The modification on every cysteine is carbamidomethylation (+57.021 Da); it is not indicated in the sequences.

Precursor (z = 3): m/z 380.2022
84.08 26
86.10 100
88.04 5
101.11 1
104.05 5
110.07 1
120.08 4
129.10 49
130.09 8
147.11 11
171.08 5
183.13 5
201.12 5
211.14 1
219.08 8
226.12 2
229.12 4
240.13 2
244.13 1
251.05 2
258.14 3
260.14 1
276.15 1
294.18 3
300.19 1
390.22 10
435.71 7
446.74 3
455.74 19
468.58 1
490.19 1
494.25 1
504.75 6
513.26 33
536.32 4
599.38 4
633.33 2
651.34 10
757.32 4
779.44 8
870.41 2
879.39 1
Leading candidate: LDMKDKNFK
Chance of being right: 0.99
Modifications: none; Chemical formula: C50H83N13O15S; Bond coverage: 7 of 8; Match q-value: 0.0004; Measured neutral mass: 1137.585 Da
Marked peaks:
84.08 26 unassigned
86.10 100 immonium L/I
88.04 5 immonium D
101.11 1 immonium K
104.05 5 immonium M
110.07 1 unassigned
120.08 4 immonium F
129.10 49 y1-H2O
130.09 8 unassigned
147.11 11 y1
171.08 5 unassigned
183.13 5 unassigned
201.12 5 a2
211.14 1 unassigned
219.08 8 unassigned
226.12 2 unassigned
229.12 4 b2
240.13 2 unassigned
244.13 1 KD internal
251.05 2 unassigned
258.14 3 unassigned
260.14 1 MK internal
276.15 1 unassigned
294.18 3 y2
300.19 1 unassigned
390.22 10 y6 2+
435.71 7 unassigned
446.74 3 y7-H2O 2+
455.74 19 y7 2+
468.58 1 unassigned
490.19 1 DMKD internal
494.25 1 unassigned
504.75 6 y8-NH3 2+
513.26 33 y8 2+
536.32 4 y4
599.38 4 unassigned
633.33 2 y5-H2O
651.34 10 y5
757.32 4 unassigned
779.44 8 y6
870.41 2 unassigned
879.39 1 unassigned

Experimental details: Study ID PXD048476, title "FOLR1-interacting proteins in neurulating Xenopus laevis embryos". The sample derives from Xenopus laevis. The digest was prepared with trypsin. Instrument: Q Exactive.